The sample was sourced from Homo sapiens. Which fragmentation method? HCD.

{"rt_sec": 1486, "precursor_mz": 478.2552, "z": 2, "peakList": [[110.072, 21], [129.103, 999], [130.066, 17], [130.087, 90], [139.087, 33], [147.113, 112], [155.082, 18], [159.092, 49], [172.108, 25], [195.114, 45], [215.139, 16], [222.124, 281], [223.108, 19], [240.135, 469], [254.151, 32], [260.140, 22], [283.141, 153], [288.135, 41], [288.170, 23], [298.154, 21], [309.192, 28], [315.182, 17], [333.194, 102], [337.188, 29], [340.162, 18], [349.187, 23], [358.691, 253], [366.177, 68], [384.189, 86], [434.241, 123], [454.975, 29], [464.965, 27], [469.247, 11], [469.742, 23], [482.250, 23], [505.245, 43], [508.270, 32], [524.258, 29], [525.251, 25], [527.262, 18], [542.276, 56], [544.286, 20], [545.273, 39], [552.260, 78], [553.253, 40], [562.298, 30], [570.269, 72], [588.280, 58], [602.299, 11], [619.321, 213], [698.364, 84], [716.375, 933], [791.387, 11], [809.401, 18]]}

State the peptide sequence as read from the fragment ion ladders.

The uncharged mass of the precursor at m/z 478.2552 (2+) is 954.496 Da.

y ions, from the C-terminus, starting at water plus a proton (19.018):
y1 147.113: +128.095 = K
y2 333.194: +186.081 = W
y3 434.241: +101.047 = T
y4 562.298: +128.057 = Q
y5 619.321: +57.023 = G
y6 716.375: +97.054 = P
Remainder from the last y ion to MH+: 239.13 = unidentified residues

Series: b; read from: N-terminus; start: a proton (1.007):
b(n) 240.135: +239.128 = unidentified residues
b(n) 337.188: +97.053 = P
b(n) 809.401: +472.213 = unidentified residues
Remaining mass between the last b ion and MH+ - H2O: 128.09 = K

Putting the steps together: (239.128 Da)PGQTWK. This is not a full sequence.

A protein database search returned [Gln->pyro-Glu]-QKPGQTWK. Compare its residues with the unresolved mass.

[Gln->pyro-Glu]-QK accounts for the 239.128 gap (calc. 239.127).
Peptide mass: 954.492 Da (calculated).

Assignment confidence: almost certain
Matched peaks: 147.113 [y1 +K] | 333.194 [y2 +W] | 434.241 [y3 +T] | 562.298 [y4 +Q] | 619.321 [y5 +G] | 716.375 [y6 +P] | 358.691 [y6(2+)] | 240.135 [b2 +[Gln->pyro-Glu]-QK] | 337.188 [b3 +P] | 809.401 [b7] | 129.103 [y1-H2O] | 130.087 [y1-NH3] | 315.182 [y2-H2O] | 544.286 [y4-H2O] | 545.273 [y4-NH3] | 602.299 [y5-NH3] | 698.364 [y6-H2O] | 222.124 [b2-H2O] | 223.108 [b2-NH3] | 505.245 [b5-NH3] | 791.387 [b7-H2O] | 309.192 [a3] | 469.247 [precursor-H2O(2+)] | 469.742 [precursor-NH3(2+)] | 155.082 [internal-PG] | 260.140 [internal-TW-CO] | 283.141 [internal-PGQ] | 288.135 [internal-TW] | 384.189 [internal-PGQT] | 570.269 [internal-PGQTW] | 159.092 [immonium W]